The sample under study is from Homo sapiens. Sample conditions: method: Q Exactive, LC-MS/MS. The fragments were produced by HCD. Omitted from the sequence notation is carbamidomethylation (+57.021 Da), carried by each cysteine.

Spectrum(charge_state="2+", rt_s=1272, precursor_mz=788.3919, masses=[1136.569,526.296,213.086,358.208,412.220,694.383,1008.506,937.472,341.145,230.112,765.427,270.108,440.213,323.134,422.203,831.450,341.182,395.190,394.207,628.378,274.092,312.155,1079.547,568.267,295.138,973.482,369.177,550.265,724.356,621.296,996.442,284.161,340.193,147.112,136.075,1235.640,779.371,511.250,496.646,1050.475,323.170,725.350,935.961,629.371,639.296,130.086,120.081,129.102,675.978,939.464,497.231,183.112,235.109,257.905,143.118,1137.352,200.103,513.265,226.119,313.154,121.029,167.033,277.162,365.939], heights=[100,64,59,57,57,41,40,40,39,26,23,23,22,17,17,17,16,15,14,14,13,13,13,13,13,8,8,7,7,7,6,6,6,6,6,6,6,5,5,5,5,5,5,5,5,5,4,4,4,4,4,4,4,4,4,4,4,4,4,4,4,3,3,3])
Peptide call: AGPDVGAAGDAPAPAPNK (0.99)
Monoisotopic mass: 1574.7689 Da
Error: +0.2 ppm
Explained intensity: 76%
Bonds covered: 12 of 17
Order taken from the database: A1-G2, G9-D10, P12-A13, P14-A15, P16-N17
What each peak is:
  129.102 y1-H2O+
  130.086 y1-NH3+
  147.112 y1+
  200.103 GAA internal
  213.086 PD internal
  226.119 b3+
  270.108 GPD internal
  312.155 PDV internal
  323.134 b4-H2O+
  341.145 b4+
  341.182 y3-NH3+
  358.208 y3+
  369.177 GPDV internal
  412.220 y4-NH3+
  422.203 b5-H2O+
  440.213 b5+
  497.231 b6+
  511.250 PDVGAA internal
  526.296 y5+
  550.265 b7-H2O+
  568.267 b7+
  621.296 b8-H2O+
  694.383 y7+
  724.356 y16++
  765.427 y8+
  937.472 y10+
  1008.506 y11+
  1050.475 b13+
  1079.547 y12+
  1136.569 y13+
  1235.640 y14+